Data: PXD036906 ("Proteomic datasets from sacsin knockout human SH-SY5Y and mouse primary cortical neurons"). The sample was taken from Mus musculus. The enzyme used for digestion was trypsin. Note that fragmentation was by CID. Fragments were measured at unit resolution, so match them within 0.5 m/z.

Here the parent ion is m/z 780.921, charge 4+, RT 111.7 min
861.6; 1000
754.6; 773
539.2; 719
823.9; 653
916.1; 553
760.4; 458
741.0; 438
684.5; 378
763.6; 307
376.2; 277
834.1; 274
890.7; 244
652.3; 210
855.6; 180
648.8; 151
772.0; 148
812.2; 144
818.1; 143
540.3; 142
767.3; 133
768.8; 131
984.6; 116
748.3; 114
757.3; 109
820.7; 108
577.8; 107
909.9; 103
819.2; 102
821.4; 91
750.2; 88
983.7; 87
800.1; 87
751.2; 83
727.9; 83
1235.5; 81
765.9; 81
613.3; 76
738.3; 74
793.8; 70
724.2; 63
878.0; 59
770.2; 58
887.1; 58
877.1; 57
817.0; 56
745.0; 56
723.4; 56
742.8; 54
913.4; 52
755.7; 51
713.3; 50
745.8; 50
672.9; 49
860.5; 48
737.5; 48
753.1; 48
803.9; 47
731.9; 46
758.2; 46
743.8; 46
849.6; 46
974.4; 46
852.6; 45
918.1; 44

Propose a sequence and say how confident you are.
[+229.1629]-ELGAVIDQVAAALWDQGSTNEALYK[+229.1629] - 0.99

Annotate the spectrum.
| m/z | ion |
|---|---|
| 539.2 | y2 |
| 741.0 | b13++ |
| 684.5 | b12++ |
| 376.2 | y1 |
| 834.1 | b14++ |
| 652.3 | y3 |
| 648.8 | b11++ |
| 540.3 | y2 13C |
| 820.7 | y12++ |
| 577.8 | y8++ or b9++ |
| 983.7 | y16++ or b17++ |
| 727.9 | y11++ |
| 1235.5 | b22++ |
| 723.4 | y4 |
| 731.9 | b13-H2O++ |

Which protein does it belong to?
Atlastin-1 (Atl1, Q8BH66), residues 502 to 526.